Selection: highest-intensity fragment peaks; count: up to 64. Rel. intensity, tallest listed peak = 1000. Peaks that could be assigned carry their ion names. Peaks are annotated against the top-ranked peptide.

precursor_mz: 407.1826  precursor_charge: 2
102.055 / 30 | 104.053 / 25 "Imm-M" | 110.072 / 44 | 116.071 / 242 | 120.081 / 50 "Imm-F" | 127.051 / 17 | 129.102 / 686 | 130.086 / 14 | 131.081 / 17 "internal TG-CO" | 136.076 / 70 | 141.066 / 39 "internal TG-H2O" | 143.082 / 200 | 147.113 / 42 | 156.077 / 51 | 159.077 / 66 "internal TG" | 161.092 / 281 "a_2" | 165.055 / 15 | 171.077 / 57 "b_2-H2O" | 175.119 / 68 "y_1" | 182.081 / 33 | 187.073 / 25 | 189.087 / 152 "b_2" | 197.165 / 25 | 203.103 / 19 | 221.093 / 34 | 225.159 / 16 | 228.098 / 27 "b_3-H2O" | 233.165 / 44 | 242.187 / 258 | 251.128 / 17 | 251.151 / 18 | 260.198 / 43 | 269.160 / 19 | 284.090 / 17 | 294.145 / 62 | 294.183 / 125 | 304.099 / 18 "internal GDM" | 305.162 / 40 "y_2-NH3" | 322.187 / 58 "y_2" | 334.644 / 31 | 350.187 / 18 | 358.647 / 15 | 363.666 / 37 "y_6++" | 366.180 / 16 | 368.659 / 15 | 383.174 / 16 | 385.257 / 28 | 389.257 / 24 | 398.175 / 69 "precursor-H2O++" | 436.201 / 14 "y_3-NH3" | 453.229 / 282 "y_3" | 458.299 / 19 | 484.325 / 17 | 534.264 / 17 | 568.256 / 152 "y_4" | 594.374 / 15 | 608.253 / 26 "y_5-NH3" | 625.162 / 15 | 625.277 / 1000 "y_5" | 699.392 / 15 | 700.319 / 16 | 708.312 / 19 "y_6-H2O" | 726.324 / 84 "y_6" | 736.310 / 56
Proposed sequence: STGDMFR
P(correct): 0.99
Mods: none
Chemical formula: C33H52N10O12S
Monoisotopic mass: 812.3487 Da
Mass error: +2.4 ppm
Backbone bonds with an ion: 6 of 6
Stretches of unproven order: none

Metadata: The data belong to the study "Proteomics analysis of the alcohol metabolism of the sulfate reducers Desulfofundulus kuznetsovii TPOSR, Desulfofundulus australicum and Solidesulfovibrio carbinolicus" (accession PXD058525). Peptides were produced with trypsin as the protease. The peptide ions were fragmented by HCD; the mass spectrometer was Orbitrap Exploris 480.